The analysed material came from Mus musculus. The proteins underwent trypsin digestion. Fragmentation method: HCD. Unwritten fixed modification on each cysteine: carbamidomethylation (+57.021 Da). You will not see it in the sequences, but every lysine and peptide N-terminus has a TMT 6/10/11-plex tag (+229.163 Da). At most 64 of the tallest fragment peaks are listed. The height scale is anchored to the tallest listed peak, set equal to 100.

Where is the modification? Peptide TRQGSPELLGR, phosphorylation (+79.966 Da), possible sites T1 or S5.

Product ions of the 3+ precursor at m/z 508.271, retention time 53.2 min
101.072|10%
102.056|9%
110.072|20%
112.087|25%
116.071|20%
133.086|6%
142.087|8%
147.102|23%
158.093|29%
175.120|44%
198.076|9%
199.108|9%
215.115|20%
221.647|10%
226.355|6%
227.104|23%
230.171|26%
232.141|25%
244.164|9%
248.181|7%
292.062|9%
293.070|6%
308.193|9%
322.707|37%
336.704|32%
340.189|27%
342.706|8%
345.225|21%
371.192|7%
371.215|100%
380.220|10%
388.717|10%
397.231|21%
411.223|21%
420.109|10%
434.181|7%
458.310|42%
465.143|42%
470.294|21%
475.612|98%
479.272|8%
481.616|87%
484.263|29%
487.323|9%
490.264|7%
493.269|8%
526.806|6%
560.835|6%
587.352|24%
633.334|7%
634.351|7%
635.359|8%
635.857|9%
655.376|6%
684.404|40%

The modification sits at S5, so the peptide is TRQGS[Phospho]PELLGR. For b2++ at 244.164, b4++ at 336.704 and b2 at 487.323, S5 gives a match and placement on T1 gives none.

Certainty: very high
Peak assignments:
imm Q	101.072
imm E	102.056
imm R-NH3	112.087
y1-NH3	158.093
y1	175.120
int. PE-CO	199.108
y2-NH3	215.115
int. PE	227.104
cleaved tag	230.171
y2	232.141
b2++	244.164
b3++	308.193
b4++	336.704
int. PEL	340.189
y6++	342.706
y3	345.225
b5-H3PO4++	371.215
y4	458.310
b2-NH3	470.294
prec-H3PO4+++	475.612
b7-H3PO4++	484.263
b2	487.323
y5	587.352
b4-NH3	655.376
y6	684.404